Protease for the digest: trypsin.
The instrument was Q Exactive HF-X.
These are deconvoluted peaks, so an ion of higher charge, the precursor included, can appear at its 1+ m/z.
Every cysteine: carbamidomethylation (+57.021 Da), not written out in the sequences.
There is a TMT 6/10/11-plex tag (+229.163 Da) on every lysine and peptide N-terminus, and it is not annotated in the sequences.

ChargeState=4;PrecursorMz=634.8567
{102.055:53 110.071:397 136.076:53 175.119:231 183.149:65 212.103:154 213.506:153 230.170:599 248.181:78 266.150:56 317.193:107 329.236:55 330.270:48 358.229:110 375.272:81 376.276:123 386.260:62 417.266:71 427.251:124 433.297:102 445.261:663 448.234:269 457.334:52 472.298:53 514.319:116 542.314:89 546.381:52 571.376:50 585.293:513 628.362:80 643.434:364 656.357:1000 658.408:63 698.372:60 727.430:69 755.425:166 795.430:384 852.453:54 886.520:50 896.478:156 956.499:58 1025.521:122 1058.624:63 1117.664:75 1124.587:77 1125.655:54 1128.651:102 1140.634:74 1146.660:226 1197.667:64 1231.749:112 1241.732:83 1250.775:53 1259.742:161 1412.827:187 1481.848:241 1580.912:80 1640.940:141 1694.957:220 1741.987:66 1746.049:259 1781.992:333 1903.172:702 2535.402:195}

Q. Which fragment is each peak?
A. 102.06 = imm. E, 110.07 = imm. H, 175.12 = y1+, 212.10 = internal-PN, 230.17 = whole tag, 317.19 = y3+, 358.23 = b2+, 417.27 = a3+, 427.25 = b3-H2O+, 445.26 = b3+, 448.23 = y4+, 457.33 = internal-VK, 514.32 = a4+, 542.31 = b4+, 571.38 = internal-NVK, 585.29 = y5+, 628.36 = a5+, 656.36 = b5+, 658.41 = internal-SNVK, 698.37 = y6+, 727.43 = a6+, 755.43 = b6+, 795.43 = y7+, 896.48 = y8+, 956.50 = b8+, 1025.52 = y9+, 1124.59 = y10+, 1412.83 = b10+, 1481.85 = y11+, 1580.91 = y12+, 1640.94 = b12+, 1694.96 = y13+, 1741.99 = b13+, 1781.99 = y14+

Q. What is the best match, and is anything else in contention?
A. GASPNVSNVKVETPLHMAAR
Conf.: very strong